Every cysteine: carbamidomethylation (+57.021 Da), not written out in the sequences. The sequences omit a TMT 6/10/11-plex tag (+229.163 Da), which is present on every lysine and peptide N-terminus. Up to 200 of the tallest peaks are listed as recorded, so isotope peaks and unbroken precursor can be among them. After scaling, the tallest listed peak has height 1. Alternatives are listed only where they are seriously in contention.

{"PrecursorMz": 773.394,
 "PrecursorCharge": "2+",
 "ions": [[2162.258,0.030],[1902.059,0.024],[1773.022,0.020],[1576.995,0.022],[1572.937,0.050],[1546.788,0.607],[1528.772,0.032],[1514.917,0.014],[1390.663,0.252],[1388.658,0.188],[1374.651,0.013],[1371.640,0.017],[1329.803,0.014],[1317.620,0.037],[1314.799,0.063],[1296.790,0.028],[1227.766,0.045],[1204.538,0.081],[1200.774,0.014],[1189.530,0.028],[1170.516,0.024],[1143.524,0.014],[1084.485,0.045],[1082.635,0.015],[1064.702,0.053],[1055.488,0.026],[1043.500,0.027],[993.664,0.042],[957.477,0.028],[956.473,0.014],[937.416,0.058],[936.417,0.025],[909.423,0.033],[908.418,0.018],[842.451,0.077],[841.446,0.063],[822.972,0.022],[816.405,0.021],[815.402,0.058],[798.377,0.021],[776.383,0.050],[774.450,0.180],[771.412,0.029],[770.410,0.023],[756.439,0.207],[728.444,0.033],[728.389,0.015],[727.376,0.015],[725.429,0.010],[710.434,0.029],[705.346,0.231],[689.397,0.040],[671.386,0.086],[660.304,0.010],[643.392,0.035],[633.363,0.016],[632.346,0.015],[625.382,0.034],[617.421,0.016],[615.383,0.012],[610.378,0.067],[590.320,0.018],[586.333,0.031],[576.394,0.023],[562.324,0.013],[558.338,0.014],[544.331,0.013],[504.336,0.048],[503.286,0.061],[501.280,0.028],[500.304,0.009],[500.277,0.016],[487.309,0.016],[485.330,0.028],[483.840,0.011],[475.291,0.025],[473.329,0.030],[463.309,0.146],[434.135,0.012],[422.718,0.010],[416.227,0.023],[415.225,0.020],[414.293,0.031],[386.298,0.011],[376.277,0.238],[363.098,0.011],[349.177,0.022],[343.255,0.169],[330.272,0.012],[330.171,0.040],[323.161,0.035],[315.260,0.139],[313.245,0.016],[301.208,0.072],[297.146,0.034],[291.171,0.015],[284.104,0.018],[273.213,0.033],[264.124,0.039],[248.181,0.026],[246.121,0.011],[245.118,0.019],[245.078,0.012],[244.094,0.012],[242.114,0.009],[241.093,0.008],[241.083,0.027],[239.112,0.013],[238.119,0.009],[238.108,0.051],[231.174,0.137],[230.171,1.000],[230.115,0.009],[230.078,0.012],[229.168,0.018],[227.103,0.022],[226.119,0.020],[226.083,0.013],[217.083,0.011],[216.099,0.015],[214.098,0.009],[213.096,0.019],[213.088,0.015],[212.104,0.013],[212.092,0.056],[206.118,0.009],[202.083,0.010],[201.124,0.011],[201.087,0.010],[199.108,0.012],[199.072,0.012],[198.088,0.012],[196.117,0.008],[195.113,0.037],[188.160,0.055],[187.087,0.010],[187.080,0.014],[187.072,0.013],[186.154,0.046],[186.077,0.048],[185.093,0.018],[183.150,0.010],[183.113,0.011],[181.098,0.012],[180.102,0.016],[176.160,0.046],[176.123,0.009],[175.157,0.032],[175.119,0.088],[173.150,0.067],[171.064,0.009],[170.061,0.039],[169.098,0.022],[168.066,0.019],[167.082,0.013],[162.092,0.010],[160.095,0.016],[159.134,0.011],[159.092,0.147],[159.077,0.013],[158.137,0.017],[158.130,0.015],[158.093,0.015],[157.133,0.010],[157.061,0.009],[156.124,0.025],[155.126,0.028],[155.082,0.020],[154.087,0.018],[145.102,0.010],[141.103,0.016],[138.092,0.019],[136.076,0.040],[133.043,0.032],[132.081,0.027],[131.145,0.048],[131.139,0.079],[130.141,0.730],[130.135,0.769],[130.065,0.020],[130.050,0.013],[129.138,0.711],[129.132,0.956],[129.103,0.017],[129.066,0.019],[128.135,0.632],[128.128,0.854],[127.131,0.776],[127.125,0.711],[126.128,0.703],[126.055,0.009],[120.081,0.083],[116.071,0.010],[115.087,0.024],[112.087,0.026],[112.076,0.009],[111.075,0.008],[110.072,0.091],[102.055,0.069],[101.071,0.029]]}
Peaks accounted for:
- 376.277: y1 +K
- 463.309: y2 +S
- 610.378: y3 +F
- 770.410: y4 +C
- 841.446: y5 +A
- 956.473: y6 +D
- 1043.500: y7 +S
- 343.255: b1 +L
- 503.286: b2 +C
- 590.320: b3 +S
- 705.346: b4 +D
- 776.383: b5 +A
- 936.417: b6 +C
- 1170.516: b8 +FS
- 315.260: a1
- 475.291: a2
- 562.324: a3
- 908.418: a6
- 363.098: internal CSD
- 434.135: internal CSDA
- 120.081: F immonium
- 133.043: C(cam) immonium
- 230.171: tag ion
- 126.128: reporter ion
- 127.125: reporter ion
- 127.131: reporter ion
- 128.128: reporter ion
- 128.135: reporter ion
- 129.132: reporter ion
- 129.138: reporter ion
- 130.135: reporter ion
- 130.141: reporter ion
- 131.139: reporter ion
- 131.145: reporter ion
- 231.174: tag ion iso1
Likeliest peptide: LCSDACFSK (high, 99%)
Modified residues: only the fixed ones

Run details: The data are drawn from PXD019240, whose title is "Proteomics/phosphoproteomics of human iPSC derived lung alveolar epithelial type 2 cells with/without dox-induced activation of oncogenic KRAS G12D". Sampled organism(s): Homo sapiens. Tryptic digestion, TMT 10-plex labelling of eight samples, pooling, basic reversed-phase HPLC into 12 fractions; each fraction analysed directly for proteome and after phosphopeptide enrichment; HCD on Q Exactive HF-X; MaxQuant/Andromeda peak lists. The sample: strain: iPSC line with NKX2-1 GFP and SFTPC tdTomato reporters; material: iPSC-derived alveolar epithelial type 2 cells; genotype: doxycycline-inducible KRAS G12D in AAVS1; extract: whole proteome; tmt mix: doxycycline vs vehicle. Enzymatic digestion was performed using trypsin. Spectra from Q Exactive HF-X. Charge deconvolution was applied to those fragments whose charge was readable.